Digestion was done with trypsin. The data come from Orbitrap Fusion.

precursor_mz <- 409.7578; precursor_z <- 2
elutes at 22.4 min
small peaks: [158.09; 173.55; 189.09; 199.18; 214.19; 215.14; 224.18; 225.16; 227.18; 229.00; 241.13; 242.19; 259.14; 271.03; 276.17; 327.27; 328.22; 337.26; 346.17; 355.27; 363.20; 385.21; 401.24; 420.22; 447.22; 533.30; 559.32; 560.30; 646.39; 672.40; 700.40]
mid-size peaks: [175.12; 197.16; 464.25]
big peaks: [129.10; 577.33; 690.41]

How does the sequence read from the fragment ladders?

In neutral form, the 2+ precursor at m/z 409.7578 has a mass of 817.501 Da.

From the C-terminus, the y series, with water plus one proton (19.018) as its origin:
y1 175.12: +156.10 = R
y2 276.17: +101.05 = T
y3 363.20: +87.03 = S
y4 464.25: +101.05 = T
y5 577.33: +113.08 = L/I
y6 690.41: +113.08 = L/I
Between the last y ion and the whole peptide (MH+): 128.10 = K

b series, reading in from the N-terminus, initial value a proton (1.007):
b2 242.19: +241.18 = tentatively K + L/I, order unknown
b3 355.27: +113.08 = L/I

The matched peptide is KIITSTR, calculated mass 817.502 Da. The steps do not tell L from I, so the letters chosen there are not shown by the ladders.

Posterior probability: 0.99
Ion assignments: [(577.33, "y5"), (690.41, "y6"), (464.25, "y4"), (175.12, "y1"), (259.14, "y2-NH3"), (346.17, "y3-NH3"), (363.20, "y3"), (224.18, "b2-H2O"), (559.32, "y5-H2O"), (225.16, "b2-NH3"), (447.22, "y4-NH3"), (242.19, "b2"), (158.09, "y1-NH3"), (401.24, "precursor-NH3²⁺"), (214.19, "a2"), (560.30, "y5-NH3"), (199.18, "int II-CO"), (227.18, "int II"), (276.17, "y2"), (672.40, "y6-H2O"), (355.27, "b3"), (189.09, "int TS"), (337.26, "b3-H2O"), (327.27, "a3"), (215.14, "int IT"), (328.22, "int IIT")]